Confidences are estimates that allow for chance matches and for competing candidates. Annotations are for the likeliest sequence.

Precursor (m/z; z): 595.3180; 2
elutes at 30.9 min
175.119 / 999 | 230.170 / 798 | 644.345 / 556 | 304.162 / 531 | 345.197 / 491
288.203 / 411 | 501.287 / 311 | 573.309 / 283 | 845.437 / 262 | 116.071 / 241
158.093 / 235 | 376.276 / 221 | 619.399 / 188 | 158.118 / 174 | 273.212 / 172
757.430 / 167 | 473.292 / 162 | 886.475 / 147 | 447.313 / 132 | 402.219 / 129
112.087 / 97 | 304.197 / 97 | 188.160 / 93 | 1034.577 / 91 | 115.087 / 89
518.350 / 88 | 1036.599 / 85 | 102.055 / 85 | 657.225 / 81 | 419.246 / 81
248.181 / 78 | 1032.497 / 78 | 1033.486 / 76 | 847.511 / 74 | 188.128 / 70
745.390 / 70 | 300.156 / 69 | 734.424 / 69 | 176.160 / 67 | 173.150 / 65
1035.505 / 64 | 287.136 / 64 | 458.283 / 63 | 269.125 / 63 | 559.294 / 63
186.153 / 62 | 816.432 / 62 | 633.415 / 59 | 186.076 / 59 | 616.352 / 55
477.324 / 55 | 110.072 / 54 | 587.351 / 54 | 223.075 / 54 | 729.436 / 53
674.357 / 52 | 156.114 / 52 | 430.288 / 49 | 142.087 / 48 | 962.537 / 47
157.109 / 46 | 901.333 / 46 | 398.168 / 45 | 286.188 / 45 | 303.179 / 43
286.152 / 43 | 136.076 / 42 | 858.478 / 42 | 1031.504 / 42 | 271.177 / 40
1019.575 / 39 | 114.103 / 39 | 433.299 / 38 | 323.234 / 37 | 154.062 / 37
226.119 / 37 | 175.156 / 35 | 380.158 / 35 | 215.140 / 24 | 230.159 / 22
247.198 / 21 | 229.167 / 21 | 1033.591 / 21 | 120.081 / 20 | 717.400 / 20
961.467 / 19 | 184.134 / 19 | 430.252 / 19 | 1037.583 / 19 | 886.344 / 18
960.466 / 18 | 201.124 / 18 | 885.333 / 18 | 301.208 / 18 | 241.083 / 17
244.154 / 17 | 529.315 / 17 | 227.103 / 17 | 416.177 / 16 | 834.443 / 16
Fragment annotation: {"175.119": "y_1 +R", "304.162": "y_2 +E", "845.437": "y_7", "345.197": "b_1 +[TMT6plex]-D", "402.219": "b_2 +G", "501.287": "b_3 +V", "644.345": "b_4 +E[Methyl]", "757.430": "b_5 +I", "886.475": "b_6 +E", "157.109": "y_1-H2O", "158.093": "y_1-NH3", "286.152": "y_2-H2O", "287.136": "y_2-NH3", "416.177": "y_3-NH3", "473.292": "a_3", "616.352": "a_4", "729.436": "a_5", "858.478": "a_6", "300.156": "int. GVE[Methyl]", "102.055": "imm E", "112.087": "imm R-NH3", "230.170": "intact tag"}
Proposed peptide: [TMT6plex]-DGVE[Methyl]IEER
Certainty: fairly high
Next best: none found
Modified residues: a TMT 6/10/11-plex tag on the N-terminus and methylation on E4
Molecular formula: C47[13C]4H85N12[15N]O19
Precursor mass error: +2.1 ppm
Matched intensity: 51%
Bond coverage: 7 of 7
Source protein: Titin (Ttn, A2ASS6)
Location: 27615-27622
Precursor neutral mass: 1188.621 Da
Residues the ladder does not order: none

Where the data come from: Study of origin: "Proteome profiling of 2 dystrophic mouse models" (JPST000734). The sample originates from Mus musculus. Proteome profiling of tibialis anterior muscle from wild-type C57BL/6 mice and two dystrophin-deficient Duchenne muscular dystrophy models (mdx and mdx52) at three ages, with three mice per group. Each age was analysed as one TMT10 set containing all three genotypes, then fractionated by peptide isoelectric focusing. Experimental condition: strain: C57BL/6 background; material: tibialis anterior muscle; health: mixed: healthy and Duchenne muscular dystrophy models; time: 16 weeks of age; multiplexed genotypes: wild type, mdx, mdx52 (3 mice each); fraction: IEF fraction 23. Protease for the digest: trypsin. Spectra were recorded on Q Exactive using HCD fragmentation.